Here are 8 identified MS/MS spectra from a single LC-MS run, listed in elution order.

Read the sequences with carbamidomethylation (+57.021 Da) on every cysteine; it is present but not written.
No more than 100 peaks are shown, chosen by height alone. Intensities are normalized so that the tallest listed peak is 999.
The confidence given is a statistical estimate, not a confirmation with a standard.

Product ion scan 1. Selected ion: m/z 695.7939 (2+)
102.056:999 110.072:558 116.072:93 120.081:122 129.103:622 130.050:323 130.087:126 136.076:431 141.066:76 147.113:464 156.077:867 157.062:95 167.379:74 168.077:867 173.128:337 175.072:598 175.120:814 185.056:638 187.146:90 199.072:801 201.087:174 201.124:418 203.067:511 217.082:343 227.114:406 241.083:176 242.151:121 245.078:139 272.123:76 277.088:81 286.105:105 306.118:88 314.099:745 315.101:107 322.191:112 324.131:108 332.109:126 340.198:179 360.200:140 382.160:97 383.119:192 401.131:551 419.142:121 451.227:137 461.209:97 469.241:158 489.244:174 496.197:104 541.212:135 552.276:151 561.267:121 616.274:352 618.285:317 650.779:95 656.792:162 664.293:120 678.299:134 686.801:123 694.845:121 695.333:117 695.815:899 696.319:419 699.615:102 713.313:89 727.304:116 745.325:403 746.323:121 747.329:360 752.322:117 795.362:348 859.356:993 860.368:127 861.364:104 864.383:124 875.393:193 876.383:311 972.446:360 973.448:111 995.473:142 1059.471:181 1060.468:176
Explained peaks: 156.077 y1 | 227.114 y2 | 340.198 y3 | 469.241 y4 | 616.274 y5 | 745.325 y6 | 859.356 y7 | 972.446 y8 | 1059.471 y9 | 203.067 b2 | 332.109 b3 | 419.142 b4 | 451.227 y4-H2O | 552.276 y5-CH4SO | 727.304 y6-H2O | 795.362 y7-CH4SO | 185.056 b2-H2O | 314.099 b3-H2O | 401.131 b4-H2O | 175.072 a2 | 173.128 internal SL-CO | 199.072 internal SE-H2O | 201.124 internal SL | 217.082 internal SE | 277.088 internal EM[Oxidation] | 461.209 internal M[Oxidation]ELA | 102.056 immonium E | 110.072 immonium H | 315.101 b3-H2O isotope | 746.323 y6 isotope | 973.448 y8 isotope | 1060.468 y9 isotope
Best candidate: DSESLNEM[Oxidation]ELAH
Estimated confidence: confident, 99%
Chemical formula: C55H87N15O25S; Precursor mass error: +1.0 ppm; Matched intensity: 54%; Protein's organism: Homo sapiens; Residues the ladder does not order: D1-S2

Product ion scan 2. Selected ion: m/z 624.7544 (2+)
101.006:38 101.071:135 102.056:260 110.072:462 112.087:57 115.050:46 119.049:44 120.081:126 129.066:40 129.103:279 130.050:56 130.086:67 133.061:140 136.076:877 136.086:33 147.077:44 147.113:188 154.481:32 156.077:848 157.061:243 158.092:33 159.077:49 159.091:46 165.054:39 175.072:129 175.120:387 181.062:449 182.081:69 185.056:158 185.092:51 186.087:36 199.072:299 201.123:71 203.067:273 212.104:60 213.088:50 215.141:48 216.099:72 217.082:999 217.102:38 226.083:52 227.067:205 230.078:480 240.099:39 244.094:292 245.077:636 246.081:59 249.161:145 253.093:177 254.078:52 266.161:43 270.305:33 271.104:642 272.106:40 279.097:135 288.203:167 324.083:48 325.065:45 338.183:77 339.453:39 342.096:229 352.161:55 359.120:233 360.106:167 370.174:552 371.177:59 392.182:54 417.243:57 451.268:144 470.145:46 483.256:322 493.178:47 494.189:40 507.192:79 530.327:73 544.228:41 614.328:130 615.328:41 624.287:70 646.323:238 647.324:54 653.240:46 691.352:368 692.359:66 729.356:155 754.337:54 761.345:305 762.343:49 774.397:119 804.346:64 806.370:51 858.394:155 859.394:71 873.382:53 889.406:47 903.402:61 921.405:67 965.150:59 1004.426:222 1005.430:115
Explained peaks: 156.077 y1 | 271.104 y2 | 370.174 y3 | 483.256 y4 | 646.323 y5 | 761.345 y6 | 889.406 y7 | 1004.426 y8 | 245.077 b2 | 360.106 b3 | 253.093 y2-H2O | 352.161 y3-H2O | 227.067 b2-H2O | 342.096 b3-H2O | 470.145 b4-H2O | 217.082 a2 | 216.099 internal DQ-CO | 244.094 internal DQ | 279.097 internal DY | 359.120 internal DQD | 392.182 internal DYI | 101.071 immonium Q | 102.056 immonium E | 110.072 immonium H | 136.076 immonium Y | 246.081 b2 isotope | 272.106 y2 isotope | 371.177 y3 isotope | 647.324 y5 isotope | 762.343 y6 isotope | 1005.430 y8 isotope
Best candidate: DEDQDYIVDH
Estimated confidence: fairly confident, 90%
Chemical formula: C52H73N13O23; Precursor mass error: +0.0 ppm; Matched intensity: 55%; Protein's organism: Homo sapiens; Residues the ladder does not order: D1-E2

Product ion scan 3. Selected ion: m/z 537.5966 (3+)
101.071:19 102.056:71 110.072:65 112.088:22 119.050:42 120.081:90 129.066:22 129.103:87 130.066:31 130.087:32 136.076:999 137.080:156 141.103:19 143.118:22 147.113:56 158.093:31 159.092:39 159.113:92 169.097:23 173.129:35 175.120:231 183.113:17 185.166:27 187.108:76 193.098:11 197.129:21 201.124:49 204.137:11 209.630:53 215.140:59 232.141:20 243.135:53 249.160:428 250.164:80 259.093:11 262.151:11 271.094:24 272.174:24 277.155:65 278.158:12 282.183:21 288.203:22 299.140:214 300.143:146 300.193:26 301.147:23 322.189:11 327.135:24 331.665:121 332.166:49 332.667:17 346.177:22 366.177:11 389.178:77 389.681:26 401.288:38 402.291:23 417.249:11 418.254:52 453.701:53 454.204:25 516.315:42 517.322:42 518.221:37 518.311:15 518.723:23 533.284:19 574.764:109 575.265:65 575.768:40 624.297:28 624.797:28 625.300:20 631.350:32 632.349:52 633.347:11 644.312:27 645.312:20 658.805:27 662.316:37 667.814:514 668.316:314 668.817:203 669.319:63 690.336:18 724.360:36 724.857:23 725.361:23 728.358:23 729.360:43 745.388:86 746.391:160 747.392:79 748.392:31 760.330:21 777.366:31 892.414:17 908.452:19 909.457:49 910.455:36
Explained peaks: 175.120 y1 | 418.254 y3 | 209.630 y3 2+ | 533.284 y4 | 331.665 y5 2+ | 389.178 y6 2+ | 453.701 y7 2+ | 518.221 y8 2+ | 574.764 y9 2+ | 624.297 y10 2+ | 667.814 y11 2+ | 724.360 y12 2+ | 277.155 b2 | 158.093 y1-NH3 | 644.312 y5-H2O | 760.330 y6-NH3 | 658.805 y11-H2O 2+ | 346.177 b3-H2O | 249.160 a2 | 159.113 internal SV-CO | 169.097 internal SV-H2O | 173.129 internal IS-CO | 183.113 internal IS-H2O | 187.108 internal SV | 201.124 internal IS | 215.140 internal LE-CO | 243.135 internal LE | 259.093 internal EE | 282.183 internal ISV-H2O | 300.193 internal ISV | 102.056 immonium E | 112.088 immonium R-NH3 | 136.076 immonium Y | 137.080 immonium Y isotope | 250.164 a2 isotope | 278.158 b2 isotope | 332.166 y5 2+ isotope | 332.667 y5 2+ 2nd isotope | 389.681 y6 2+ isotope | 454.204 y7 2+ isotope | 518.723 y8 2+ isotope | 575.265 y9 2+ isotope | 575.768 y9 2+ 2nd isotope | 624.797 y10 2+ isotope | 625.300 y10 2+ 2nd isotope | 645.312 y5-H2O isotope | 668.316 y11 2+ isotope | 668.817 y11 2+ 2nd isotope | 669.319 y11 2+ 3rd isotope | 724.857 y12 2+ isotope | 725.361 y12 2+ 2nd isotope
Best candidate: YISVLEEN[Deamidated]EDSRR
Estimated confidence: confident, 99%
Chemical formula: C67H107N19O27; Precursor mass error: +5.9 ppm; Matched intensity: 70%; Protein's organism: Homo sapiens; Residues the ladder does not order: S11-R12

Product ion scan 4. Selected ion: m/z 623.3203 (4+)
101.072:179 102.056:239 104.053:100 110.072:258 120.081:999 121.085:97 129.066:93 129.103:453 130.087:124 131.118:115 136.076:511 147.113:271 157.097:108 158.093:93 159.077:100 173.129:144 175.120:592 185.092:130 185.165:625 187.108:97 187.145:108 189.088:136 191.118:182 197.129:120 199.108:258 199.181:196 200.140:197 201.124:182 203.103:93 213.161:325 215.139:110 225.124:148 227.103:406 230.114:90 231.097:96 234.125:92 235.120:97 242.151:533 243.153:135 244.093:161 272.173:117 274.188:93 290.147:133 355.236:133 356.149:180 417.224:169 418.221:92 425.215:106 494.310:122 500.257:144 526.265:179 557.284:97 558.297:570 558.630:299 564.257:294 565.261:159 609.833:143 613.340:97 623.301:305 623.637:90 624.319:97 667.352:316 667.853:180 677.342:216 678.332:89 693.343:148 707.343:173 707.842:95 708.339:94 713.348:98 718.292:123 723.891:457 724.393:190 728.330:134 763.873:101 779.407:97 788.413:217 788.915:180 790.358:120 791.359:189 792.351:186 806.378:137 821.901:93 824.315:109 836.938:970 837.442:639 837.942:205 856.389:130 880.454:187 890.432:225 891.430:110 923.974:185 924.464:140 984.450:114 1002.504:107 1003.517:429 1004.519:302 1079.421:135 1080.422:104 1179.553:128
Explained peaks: 147.113 y1 | 494.310 y4 | 609.833 y10 2+ | 667.352 y11 2+ | 723.891 y12 2+ | 788.413 y13 2+ | 836.938 y14 2+ | 558.297 y14 3+ | 880.454 y15 2+ | 923.974 y16 2+ | 213.161 b2 | 129.103 y1-H2O | 130.087 y1-NH3 | 779.407 y13-H2O 2+ | 713.348 b7-H2O | 185.165 a2 | 101.072 immonium Q | 102.056 immonium E | 110.072 immonium H | 558.630 y14 3+ isotope | 667.853 y11 2+ isotope | 724.393 y12 2+ isotope | 788.915 y13 2+ isotope | 837.442 y14 2+ isotope | 837.942 y14 2+ 2nd isotope
Best candidate: VLTSDQSSPEIDEDRIPNPHLK
Estimated confidence: confident, 99%
Chemical formula: C106H172N30O39; Precursor mass error: +4.9 ppm; Matched intensity: 37%; Protein's organism: Homo sapiens; Residues the ladder does not order: V1-L2, T3-Q6, E13-N18, P19-L21

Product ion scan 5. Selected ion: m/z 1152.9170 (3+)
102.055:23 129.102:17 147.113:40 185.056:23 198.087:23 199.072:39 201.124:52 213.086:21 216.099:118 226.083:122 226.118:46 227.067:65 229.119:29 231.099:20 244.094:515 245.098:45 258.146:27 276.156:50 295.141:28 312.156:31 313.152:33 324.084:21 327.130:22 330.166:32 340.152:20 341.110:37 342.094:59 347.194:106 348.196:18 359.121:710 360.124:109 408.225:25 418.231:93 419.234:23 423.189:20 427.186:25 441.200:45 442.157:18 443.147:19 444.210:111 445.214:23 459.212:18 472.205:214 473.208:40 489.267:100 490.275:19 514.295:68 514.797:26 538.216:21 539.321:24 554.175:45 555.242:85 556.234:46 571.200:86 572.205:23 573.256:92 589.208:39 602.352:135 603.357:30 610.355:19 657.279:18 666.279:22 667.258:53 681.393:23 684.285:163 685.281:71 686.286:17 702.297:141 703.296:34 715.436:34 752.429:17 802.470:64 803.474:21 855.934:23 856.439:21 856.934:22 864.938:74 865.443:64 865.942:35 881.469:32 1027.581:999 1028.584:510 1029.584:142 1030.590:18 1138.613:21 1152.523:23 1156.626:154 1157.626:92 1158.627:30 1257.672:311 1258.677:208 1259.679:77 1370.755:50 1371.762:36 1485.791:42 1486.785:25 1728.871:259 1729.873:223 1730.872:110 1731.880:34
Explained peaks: 147.113 y1 | 276.156 y2 | 347.194 y3 | 418.231 y4 | 489.267 y5 | 602.352 y6 | 715.436 y7 | 802.470 y8 | 1027.581 y10 | 514.295 y10 2+ | 1156.626 y11 | 1257.672 y12 | 1370.755 y13 | 1728.871 y16 | 864.938 y16 2+ | 1485.791 b11 | 129.102 y1-H2O | 258.146 y2-H2O | 330.166 y3-NH3 | 1138.613 y11-H2O | 855.934 y16-H2O 2+ | 312.156 b3-NH3 | 198.087 internal QS-H2O | 201.124 internal SI | 213.086 internal TE-H2O | 216.099 internal QS | 226.083 internal NE-H2O | 226.118 internal PQ | 229.119 internal DI | 231.099 internal TE | 244.094 internal NE | 295.141 internal PQS-H2O | 313.152 internal PQS | 341.110 internal NED-H2O | 359.121 internal NED | 459.212 internal EDIT | 472.205 internal NEDI | 539.321 internal PQSIL | 610.355 internal PQSILA | 102.055 immonium E | 245.098 internal NE isotope | 348.196 y3 isotope | 360.124 internal NED isotope | 419.234 y4 isotope | 473.208 internal NEDI isotope | 490.275 y5 isotope | 514.797 y10 2+ isotope | 603.357 y6 isotope | 803.474 y8 isotope | 856.439 y16-H2O 2+ isotope | 856.934 y16-H2O 2+ 2nd isotope | 865.443 y16 2+ isotope | 865.942 y16 2+ 2nd isotope | 1028.584 y10 isotope | 1029.584 y10 2nd isotope | 1030.590 y10 3rd isotope | 1157.626 y11 isotope | 1158.627 y11 2nd isotope | 1258.677 y12 isotope | 1259.679 y12 2nd isotope | 1371.762 y13 isotope | 1486.785 b11 isotope | 1729.873 y16 isotope | 1730.872 y16 2nd isotope | 1731.880 y16 3rd isotope
Best candidate: [Acetyl]-KASRELWMRVWSRNEDITEPQSILAAAEK
Estimated confidence: fairly confident, 90%
Chemical formula: C151H242N44O47S; Precursor mass error: -9.5 ppm; Matched intensity: 81%; Protein's organism: Homo sapiens; Residues the ladder does not order: K1-W11, S12-R13, N14-D16, P20-Q21

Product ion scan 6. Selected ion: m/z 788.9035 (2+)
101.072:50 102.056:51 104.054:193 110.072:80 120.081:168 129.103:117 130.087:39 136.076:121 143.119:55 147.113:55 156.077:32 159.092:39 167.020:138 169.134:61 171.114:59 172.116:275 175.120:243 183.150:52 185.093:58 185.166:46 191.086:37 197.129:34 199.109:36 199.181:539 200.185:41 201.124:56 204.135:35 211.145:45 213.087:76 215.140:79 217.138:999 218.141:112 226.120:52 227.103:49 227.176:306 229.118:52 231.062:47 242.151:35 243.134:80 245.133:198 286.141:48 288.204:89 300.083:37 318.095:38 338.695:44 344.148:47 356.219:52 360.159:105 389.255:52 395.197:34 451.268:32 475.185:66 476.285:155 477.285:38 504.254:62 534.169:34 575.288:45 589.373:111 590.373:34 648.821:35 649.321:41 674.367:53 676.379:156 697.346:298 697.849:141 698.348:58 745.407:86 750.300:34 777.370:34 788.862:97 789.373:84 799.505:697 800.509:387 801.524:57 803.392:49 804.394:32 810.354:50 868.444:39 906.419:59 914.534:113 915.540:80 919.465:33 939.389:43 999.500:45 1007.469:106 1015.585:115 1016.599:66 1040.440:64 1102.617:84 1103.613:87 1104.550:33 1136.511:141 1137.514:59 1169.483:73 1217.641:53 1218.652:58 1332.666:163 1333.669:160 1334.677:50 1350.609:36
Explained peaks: 175.120 y1 | 288.204 y2 | 389.255 y3 | 476.285 y4 | 589.373 y5 | 799.505 y7 | 914.534 y8 | 1015.585 y9 | 1102.617 y10 | 1217.641 y11 | 1332.666 y12 | 245.133 b2 | 360.159 b3 | 475.185 b4 | 217.138 a2 | 300.083 internal DDS-H2O | 318.095 internal DDS | 344.148 internal IDD | 104.054 immonium M | 218.141 a2 isotope | 477.285 y4 isotope | 590.373 y5 isotope | 800.509 y7 isotope | 915.540 y8 isotope | 1103.613 y10 isotope | 1218.652 y11 isotope | 1333.669 y12 isotope | 1334.677 y12 2nd isotope
Best candidate: MIDDSTDPILSTIR
Estimated confidence: confident, 99%
Chemical formula: C66H113N17O25S; Precursor mass error: +7.0 ppm; Matched intensity: 45%; Protein's organism: Homo sapiens; Residues the ladder does not order: M1-I2, P8-I9

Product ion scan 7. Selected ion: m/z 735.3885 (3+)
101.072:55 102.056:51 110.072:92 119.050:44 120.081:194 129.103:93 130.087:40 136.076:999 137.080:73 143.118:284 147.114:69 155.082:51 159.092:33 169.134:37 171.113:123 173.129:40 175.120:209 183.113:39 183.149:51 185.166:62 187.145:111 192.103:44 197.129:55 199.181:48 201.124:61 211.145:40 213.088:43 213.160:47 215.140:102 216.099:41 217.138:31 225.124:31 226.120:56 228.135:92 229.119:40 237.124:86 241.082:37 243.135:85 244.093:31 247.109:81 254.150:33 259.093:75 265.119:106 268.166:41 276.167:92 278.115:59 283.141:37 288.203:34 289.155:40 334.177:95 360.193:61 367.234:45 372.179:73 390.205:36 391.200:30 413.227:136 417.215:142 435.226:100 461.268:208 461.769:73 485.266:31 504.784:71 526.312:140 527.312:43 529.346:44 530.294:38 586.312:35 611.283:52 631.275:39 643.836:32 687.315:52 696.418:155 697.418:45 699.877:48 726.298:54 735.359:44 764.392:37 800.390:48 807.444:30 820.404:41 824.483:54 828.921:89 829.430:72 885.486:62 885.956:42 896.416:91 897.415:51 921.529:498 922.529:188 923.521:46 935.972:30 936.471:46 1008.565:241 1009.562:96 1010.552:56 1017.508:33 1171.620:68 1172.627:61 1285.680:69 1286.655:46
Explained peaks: 175.120 y1 | 276.167 y2 | 413.227 y3 | 526.312 y4 | 696.418 y6 | 824.483 y7 | 921.529 y8 | 461.268 y8 2+ | 1008.565 y9 | 504.784 y9 2+ | 1171.620 y10 | 586.312 y10 2+ | 1285.680 y11 | 699.877 y12 2+ | 764.392 y13 2+ | 828.921 y14 2+ | 1017.508 y17 2+ | 171.113 b2 | 334.177 b3 | 435.226 b4 | 807.444 y7-NH3 | 820.404 y14-NH3 2+ | 417.215 b4-H2O | 530.294 b5-H2O | 143.118 a2 | 187.145 internal TI-CO | 197.129 internal TI-H2O | 215.140 internal TI | 225.124 internal IE-H2O | 226.120 internal PQ | 228.135 internal LN | 237.124 internal YT-CO | 241.082 internal EE-H2O | 243.135 internal IE | 247.109 internal YT-H2O | 259.093 internal EE | 265.119 internal YT | 278.115 internal NY | 283.141 internal PQG | 372.179 internal IEE | 391.200 internal LNY | 485.266 internal IEEL | 101.072 immonium Q | 102.056 immonium E | 110.072 immonium H | 136.076 immonium Y | 137.080 immonium Y isotope | 461.769 y8 2+ isotope | 527.312 y4 isotope | 697.418 y6 isotope | 829.430 y14 2+ isotope | 922.529 y8 isotope | 1009.562 y9 isotope | 1172.627 y10 isotope
Best candidate: GLYTIEELNYSPQGILHTR
Estimated confidence: confident, 99%
Chemical formula: C99H154N26O31; Precursor mass error: +7.4 ppm; Matched intensity: 72%; Protein's organism: Homo sapiens; Residues the ladder does not order: G1-L2, G14-I15

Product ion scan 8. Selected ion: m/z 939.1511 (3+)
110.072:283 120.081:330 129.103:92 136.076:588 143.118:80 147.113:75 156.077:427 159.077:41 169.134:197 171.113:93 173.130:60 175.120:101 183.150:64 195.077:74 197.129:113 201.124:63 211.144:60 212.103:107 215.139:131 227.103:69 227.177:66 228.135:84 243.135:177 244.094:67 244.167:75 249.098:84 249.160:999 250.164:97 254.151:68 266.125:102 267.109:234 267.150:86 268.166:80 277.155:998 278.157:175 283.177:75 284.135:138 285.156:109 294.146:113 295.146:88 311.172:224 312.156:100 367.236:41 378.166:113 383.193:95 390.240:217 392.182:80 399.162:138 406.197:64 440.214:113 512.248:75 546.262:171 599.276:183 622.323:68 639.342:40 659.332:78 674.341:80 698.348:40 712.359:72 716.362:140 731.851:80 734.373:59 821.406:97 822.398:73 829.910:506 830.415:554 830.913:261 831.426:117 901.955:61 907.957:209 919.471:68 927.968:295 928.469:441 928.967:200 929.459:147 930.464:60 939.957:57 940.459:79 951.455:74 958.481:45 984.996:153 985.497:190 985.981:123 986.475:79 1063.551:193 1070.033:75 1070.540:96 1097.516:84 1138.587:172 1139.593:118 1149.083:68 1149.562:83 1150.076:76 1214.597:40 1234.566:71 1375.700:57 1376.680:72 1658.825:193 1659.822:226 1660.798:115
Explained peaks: 156.077 y1 | 284.135 y2 | 399.162 y3 | 512.248 y4 | 599.276 y5 | 712.359 y6 | 1097.516 y9 | 1234.566 y10 | 674.341 y11 2+ | 731.851 y12 2+ | 1658.825 y14 | 829.910 y14 2+ | 927.968 y16 2+ | 984.996 y17 2+ | 1070.033 y19 2+ | 1149.083 y21 2+ | 277.155 b2 | 390.240 b3 | 734.373 b7 | 266.125 y2-H2O | 267.109 y2-NH3 | 822.398 y7-H2O | 951.455 y8-NH3 | 821.406 y14-NH3 2+ | 919.471 y16-NH3 2+ | 659.332 b6-H2O | 716.362 b7-H2O | 249.160 a2 | 143.118 internal GI-CO | 159.077 internal GT | 169.134 internal PV-CO | 171.113 internal GI | 173.130 internal LS-CO | 197.129 internal PV | 201.124 internal LS | 212.103 internal NP | 215.139 internal LE-CO | 228.135 internal IN | 243.135 internal LE | 244.094 internal N[Deamidated]Q | 285.156 internal GIN | 311.172 internal NPV | 312.156 internal PVD | 406.197 internal YLE | 110.072 immonium H | 136.076 immonium Y | 250.164 a2 isotope | 278.157 b2 isotope | 830.415 y14 2+ isotope | 830.913 y14 2+ 2nd isotope | 928.469 y16 2+ isotope | 928.967 y16 2+ 2nd isotope | 985.497 y17 2+ isotope | 1070.540 y19 2+ isotope | 1659.822 y14 isotope
Best candidate: LYLEGTGINPVPVDLHEQQLSLN[Deamidated]QH
Estimated confidence: confident, 99%
Chemical formula: C125H195N33O41; Precursor mass error: +4.5 ppm; Matched intensity: 71%; Protein's organism: Homo sapiens; Residues the ladder does not order: L1-Y2, G5-T6, P10-V11, P12-V13, E17-Q19

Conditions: Biological source: Homo sapiens. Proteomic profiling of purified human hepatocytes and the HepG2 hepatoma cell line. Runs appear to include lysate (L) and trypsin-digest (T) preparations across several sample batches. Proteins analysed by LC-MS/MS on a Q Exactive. Conditions of this sample: method: Q Exactive, LC-MS/MS. Ion dissociation was performed by HCD.